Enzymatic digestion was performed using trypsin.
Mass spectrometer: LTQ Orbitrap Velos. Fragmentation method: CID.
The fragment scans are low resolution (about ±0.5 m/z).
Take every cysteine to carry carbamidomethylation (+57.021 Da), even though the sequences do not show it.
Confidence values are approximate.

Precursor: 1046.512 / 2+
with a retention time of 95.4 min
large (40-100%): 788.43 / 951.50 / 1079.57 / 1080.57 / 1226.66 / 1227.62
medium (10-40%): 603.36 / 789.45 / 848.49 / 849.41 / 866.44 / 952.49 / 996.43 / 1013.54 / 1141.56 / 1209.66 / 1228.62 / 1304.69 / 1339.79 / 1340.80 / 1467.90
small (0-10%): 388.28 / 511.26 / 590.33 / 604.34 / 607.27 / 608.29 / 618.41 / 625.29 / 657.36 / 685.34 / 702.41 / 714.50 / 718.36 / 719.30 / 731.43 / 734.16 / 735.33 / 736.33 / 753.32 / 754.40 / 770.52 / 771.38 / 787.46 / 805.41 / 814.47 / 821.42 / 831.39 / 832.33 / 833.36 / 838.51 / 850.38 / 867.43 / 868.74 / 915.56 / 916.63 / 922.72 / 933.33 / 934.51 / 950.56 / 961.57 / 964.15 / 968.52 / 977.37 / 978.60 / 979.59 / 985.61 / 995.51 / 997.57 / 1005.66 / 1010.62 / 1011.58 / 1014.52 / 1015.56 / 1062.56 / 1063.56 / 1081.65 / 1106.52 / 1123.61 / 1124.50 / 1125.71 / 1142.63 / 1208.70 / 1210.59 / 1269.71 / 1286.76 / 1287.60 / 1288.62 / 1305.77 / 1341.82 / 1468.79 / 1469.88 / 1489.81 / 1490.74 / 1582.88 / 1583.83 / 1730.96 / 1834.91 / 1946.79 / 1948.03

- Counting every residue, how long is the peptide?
  19 residues long.

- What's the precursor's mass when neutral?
  Mass (neutral) 2091.009 Da, computed as (m/z − 1.00728) × 2.

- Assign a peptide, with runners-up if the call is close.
  1) FTNFDQIFGAYGQTNGAIK, 0.99

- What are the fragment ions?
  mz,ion
388.28,y4
603.36,y6
604.34,y6 13C
607.27,b5-H2O
625.29,b5
714.50,y7-NH3
731.43,y7
735.33,b6-H2O
736.33,b6-NH3
753.32,b6
770.52,y8-H2O
771.38,y8-NH3
788.43,y8
789.45,y8 13C
838.51,a7
848.49,b7-H2O
866.44,b7
867.43,b7 13C
934.51,y9-NH3
951.50,y9
952.49,y9 13C
985.61,a8
995.51,b8-H2O
996.43,b8-NH3
997.57,b8-NH3 13C
1013.54,b8
1014.52,b8 13C
1062.56,y11-NH3
1063.56,y11-NH3 13C
1079.57,y11
1080.57,y11 13C
1123.61,b10-H2O
1124.50,b10-NH3
1141.56,b10
1142.63,b10 13C
1208.70,y12-H2O
1209.66,y12-NH3
1210.59,y12-NH3 13C
1226.66,y12
1227.62,y12 13C
1287.60,b11-NH3
1288.62,b11-NH3 13C
1304.69,b11
1305.77,b11 13C
1339.79,y13
1340.80,y13 13C
1467.90,y14
1468.79,y14 13C
1489.81,b13
1490.74,b13 13C
1582.88,y15
1583.83,y15 13C

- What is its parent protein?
  Protein translocase subunit SecA (secA, Q601A7, Mesomycoplasma hyopneumoniae), residues 546 to 564.

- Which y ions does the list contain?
  y4, y6, y7, y8, y9, y11, y12, y13, y14 and y15.